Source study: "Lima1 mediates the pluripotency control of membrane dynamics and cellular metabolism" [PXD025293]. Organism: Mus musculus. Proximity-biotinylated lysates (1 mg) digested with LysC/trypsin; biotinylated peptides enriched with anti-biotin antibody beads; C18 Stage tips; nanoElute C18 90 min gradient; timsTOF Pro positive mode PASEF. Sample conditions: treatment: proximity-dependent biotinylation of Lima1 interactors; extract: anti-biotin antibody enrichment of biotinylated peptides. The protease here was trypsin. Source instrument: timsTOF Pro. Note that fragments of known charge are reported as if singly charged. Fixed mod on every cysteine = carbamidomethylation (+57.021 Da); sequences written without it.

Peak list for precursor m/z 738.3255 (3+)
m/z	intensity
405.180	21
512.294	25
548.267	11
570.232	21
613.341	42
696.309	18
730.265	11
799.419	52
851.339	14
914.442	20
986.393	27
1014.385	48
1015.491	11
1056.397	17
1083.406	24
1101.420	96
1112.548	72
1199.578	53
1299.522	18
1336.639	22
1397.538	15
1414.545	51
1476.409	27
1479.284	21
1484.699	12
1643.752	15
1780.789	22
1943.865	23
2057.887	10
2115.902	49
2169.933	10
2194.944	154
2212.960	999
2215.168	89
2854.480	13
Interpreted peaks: y4 512.29 | y5 613.34 | y6 799.42 | y7 914.44 | y8 1015.49 | y9 1112.55 | y10 1199.58 | y11 1336.64 | y13 1643.75 | y14 1780.79 | y15 1943.87 | y17 2115.90 | b5 570.23 | b6 730.27 | b8 1014.39 | b9 1101.42 | b11 1299.52 | b12 1414.55 | b14 2+ 851.34 | y9-NH3 2+ 548.27 | b9-H2O 1083.41 | a8 986.39 | precursor 2212.96
ID: PGDYHCFHSPTDWTISHR
Chance of being right: 99%
Other possibilities: none
Modified residues: only the fixed ones
Calculated mass: 2211.9545 Da
Precursor error: +0.1 ppm
Share of listed intensity explained: 81%
Taxon: Mus musculus
Neutral mass: 2211.955 Da